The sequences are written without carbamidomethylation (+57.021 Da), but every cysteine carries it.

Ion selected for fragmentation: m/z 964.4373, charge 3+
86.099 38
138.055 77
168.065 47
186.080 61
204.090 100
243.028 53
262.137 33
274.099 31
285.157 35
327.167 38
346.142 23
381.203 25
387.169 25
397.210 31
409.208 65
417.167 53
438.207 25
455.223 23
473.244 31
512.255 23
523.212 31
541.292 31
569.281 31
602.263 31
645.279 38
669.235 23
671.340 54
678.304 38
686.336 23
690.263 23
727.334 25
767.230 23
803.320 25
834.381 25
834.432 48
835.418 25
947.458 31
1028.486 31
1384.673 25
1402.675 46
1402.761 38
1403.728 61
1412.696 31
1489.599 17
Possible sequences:
* ATEDASDLNDDDNLPTQELYYVFDK 90%
Modified residues: none
Calculated mass: 2890.2669 Da
Bonds covered: 6 of 24
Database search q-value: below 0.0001
Source protein: Terminal uridylyltransferase 4 (TUT4, Q5TAX3)
Location: 878-902
Species: Homo sapiens
Neutral mass: 2890.290 Da
Order not shown by the fragments: A1-D4, A5-D7, L8-L14, P15-Y20, Y21-V22, D24-K25
Identified fragments: [(86.099, "immonium L/I"), (262.137, "y2"), (327.167, "y5-H2O++"), (409.208, "y3"), (417.167, "b4"), (671.340, "y5"), (690.263, "b7"), (1384.673, "y11-H2O"), (1402.675, "y11"), (1489.599, "b14")]

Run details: Origin (species): Homo sapiens. Deep single-shot proteome profiling of a human induced pluripotent stem cell line using a two-meter monolithic silica C18 capillary column without prefractionation. There are no experimental groups; runs appear to be repeated analyses of three samples. Sample details: strain: 585A1 induced pluripotent stem cell line; material: cells. Peptides were produced with trypsin as the protease. Source instrument: TripleTOF 5600.